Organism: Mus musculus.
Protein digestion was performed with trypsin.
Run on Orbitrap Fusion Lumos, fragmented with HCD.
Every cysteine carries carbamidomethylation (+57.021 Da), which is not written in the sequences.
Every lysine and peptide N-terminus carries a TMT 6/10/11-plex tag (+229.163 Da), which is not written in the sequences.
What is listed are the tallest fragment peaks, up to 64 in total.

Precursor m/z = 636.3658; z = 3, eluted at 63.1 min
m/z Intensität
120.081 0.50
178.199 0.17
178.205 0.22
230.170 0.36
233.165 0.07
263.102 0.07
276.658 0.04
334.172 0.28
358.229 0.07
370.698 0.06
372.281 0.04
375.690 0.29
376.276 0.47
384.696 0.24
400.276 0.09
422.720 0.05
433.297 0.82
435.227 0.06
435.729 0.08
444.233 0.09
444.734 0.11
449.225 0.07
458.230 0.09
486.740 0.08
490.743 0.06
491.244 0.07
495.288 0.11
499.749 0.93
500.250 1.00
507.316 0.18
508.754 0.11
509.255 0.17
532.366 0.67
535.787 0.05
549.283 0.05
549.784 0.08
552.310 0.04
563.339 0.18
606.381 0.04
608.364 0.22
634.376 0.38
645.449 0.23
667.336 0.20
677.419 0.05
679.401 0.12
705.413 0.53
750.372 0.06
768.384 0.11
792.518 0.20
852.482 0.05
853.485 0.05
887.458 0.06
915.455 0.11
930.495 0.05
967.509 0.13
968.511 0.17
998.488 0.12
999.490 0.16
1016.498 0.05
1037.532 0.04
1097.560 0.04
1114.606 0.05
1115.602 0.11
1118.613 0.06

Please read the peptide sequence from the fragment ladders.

Precursor at m/z 636.3658 and 3+, hence neutral mass 1906.076 Da.

From the C-terminus, the y series, with water plus one proton (19.018) as its origin:
y1 376.276: +357.258 = K(+229.16)
y2 433.297: +57.021 = G
y3 532.366: +99.069 = V
y4 645.449: +113.083 = L/I
y5 792.518: +147.069 = F
Between the last y ion and the whole peptide (MH+): 1114.56 = a gap, left open

The b-ion series, read from the N-terminus, with a start of 1.007 (one proton):
b1 358.229: +357.222 = Q with the terminal +229.16
b2 495.288: +137.059 = H
b3 552.310: +57.022 = G
b4 667.336: +115.026 = D
b5 768.384: +101.048 = T
b6 915.455: +147.071 = F
b7 1016.498: +101.043 = T

Between the cleavages of b 1016.498 and y 792.518, by the precursor mass: 99.07 = V

matched_peptide = QHGDTFTVFLVGK; calculated_mass = 1906.072 Da. Note that the steps do not separate L from I.

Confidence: 99%
Fragment assignments: immonium F (120.081); cleaved tag (230.170); b3^2 (276.658); b4^2 (334.172); b1 (358.229); b5-H2O^2 (375.690); y1 (376.276); b5^2 (384.696); y2 (433.297); b6-H2O^2 (449.225); b6^2 (458.230); b2 (495.288); b7-H2O^2 (499.749); b7-H2O^2+i (500.250); b7^2 (508.754); y3 (532.366); b8-H2O^2 (549.283); b3 (552.310); y4 (645.449); b4 (667.336); b5-H2O (750.372); b5 (768.384); y5 (792.518); a6 (887.458); b6 (915.455); b7-H2O (998.488); b7 (1016.498); b8-H2O (1097.560)